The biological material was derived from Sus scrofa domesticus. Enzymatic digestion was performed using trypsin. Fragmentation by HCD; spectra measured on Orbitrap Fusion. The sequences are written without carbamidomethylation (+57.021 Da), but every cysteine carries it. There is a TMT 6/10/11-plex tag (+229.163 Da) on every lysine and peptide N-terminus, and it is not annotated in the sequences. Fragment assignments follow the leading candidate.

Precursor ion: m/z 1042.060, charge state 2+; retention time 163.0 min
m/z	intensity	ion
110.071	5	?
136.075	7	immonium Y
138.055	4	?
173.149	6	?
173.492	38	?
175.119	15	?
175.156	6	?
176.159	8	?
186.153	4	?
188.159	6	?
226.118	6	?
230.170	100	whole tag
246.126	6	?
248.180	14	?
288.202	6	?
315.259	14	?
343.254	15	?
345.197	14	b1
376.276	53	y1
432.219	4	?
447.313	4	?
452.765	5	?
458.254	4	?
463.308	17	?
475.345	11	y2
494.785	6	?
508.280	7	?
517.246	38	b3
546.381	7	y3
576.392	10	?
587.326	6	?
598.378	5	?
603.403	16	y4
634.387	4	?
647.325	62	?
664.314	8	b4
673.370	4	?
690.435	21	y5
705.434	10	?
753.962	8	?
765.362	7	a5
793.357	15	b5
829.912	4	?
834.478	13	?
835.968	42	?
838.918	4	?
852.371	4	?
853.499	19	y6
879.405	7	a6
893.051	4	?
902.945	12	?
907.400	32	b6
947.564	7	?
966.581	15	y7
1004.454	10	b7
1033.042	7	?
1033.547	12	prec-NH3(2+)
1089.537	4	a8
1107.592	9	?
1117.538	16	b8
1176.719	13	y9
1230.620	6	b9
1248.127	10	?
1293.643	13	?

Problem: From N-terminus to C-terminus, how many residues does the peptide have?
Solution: 15 residues.

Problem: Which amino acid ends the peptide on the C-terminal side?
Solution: K (lysine).

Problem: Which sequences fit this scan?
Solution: DGDFENPILYSGAVK
Confidence in the match: very high, 99%
Other candidates: nothing close
Likely also present: REFPAGQYDPQTGAGLVCIEELSK/3 at m/z 1041.88, with y2 at 463.31; y3 at 576.39; y4 at 705.43; y5 at 834.48; y6 at 947.56; y7 at 1107.59; b9 at 1293.64